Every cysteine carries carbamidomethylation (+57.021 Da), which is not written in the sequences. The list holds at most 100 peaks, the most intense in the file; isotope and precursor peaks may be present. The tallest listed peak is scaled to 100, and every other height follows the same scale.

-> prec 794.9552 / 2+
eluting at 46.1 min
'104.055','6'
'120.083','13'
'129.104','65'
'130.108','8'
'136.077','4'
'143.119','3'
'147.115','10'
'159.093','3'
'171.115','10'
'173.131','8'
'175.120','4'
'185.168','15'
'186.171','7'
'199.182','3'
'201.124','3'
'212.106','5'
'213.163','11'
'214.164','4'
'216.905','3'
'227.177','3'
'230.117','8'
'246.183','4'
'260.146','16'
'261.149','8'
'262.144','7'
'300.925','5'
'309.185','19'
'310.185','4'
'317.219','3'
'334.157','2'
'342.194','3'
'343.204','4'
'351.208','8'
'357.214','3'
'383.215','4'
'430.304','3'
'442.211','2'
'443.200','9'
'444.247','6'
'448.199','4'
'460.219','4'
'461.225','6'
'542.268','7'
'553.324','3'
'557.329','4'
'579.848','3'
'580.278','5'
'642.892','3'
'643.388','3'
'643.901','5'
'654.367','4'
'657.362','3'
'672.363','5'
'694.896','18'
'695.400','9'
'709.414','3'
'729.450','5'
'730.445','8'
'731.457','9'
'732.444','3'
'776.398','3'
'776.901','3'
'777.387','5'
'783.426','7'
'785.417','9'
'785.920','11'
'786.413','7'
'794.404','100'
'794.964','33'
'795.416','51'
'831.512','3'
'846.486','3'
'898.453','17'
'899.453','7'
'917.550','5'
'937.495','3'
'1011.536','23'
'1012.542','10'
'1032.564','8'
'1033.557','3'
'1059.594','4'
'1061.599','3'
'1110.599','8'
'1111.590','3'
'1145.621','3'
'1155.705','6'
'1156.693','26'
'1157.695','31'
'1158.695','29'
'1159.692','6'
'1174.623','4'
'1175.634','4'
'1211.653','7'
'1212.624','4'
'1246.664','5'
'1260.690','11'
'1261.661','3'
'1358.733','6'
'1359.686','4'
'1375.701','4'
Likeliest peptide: SIKDLDADTTVLAVK
Certainty: firm, 99%
Calculated monoisotopic mass: 1587.8720 Da | Error: +15.0 ppm | Explained intensity: 21% | Bonds covered: 11 of 14 | Measured neutral mass: 1587.896 Da | Order not fixed by the main ion series: S1-I2, T9-V11
Ions assigned:
  129.10 y1-H2O
  130.11 y1-H2O M+1
  147.12 y1
  173.13 a2
  201.12 b2
  246.18 y2
  317.22 y3
  430.30 y4
  444.25 b4
  557.33 b5
  672.36 b6
  694.90 y13^2+
  695.40 y13^2+ M+1
  731.46 y7
  846.49 y8
  917.55 y9
  1032.56 y10
  1145.62 y11
  1260.69 y12

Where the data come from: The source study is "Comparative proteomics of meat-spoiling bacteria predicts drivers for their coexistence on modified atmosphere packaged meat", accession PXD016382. Sample conditions: material: bacterial cells; medium: meat simulation medium; time: exponential growth phase. Proteins were cut into peptides with trypsin. These are HCD spectra acquired on Q Exactive HF-X.